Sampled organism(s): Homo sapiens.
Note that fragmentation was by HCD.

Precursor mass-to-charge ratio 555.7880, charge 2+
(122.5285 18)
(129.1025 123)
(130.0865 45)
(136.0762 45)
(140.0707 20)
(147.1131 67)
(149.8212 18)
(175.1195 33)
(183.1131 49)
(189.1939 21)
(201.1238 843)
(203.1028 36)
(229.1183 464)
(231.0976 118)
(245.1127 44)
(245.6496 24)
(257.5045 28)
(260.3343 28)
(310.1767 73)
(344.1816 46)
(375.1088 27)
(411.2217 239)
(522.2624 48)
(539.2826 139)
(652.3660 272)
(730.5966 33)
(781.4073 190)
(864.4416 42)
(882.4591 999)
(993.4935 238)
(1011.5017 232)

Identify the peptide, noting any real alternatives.
VETELQTYK
Est. probability: 99%

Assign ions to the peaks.
129.1025 → y1-H2O
130.0865 → y1-NH3
136.0762 → immonium Y
147.1131 → y1
201.1238 → a2
203.1028 → internal ET-CO
229.1183 → b2
231.0976 → internal ET
310.1767 → y2
344.1816 → internal TEL
411.2217 → y3
539.2826 → y4
652.3660 → y5
781.4073 → y6
864.4416 → y7-H2O
882.4591 → y7
993.4935 → y8-H2O
1011.5017 → y8

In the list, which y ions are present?
y1, y2, y3, y4, y5, y6, y7 and y8.

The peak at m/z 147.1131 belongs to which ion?
For m/z 147.1131, the assignment is y1: the last residue (K), charge 1+.

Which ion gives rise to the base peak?
m/z 882.4591 represents y7, namely the last 7 residues (TELQTYK), charge 1+.

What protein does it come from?
RUN and FYVE domain-containing protein 2 (RUFY2, Q8WXA3), residues 280 to 288.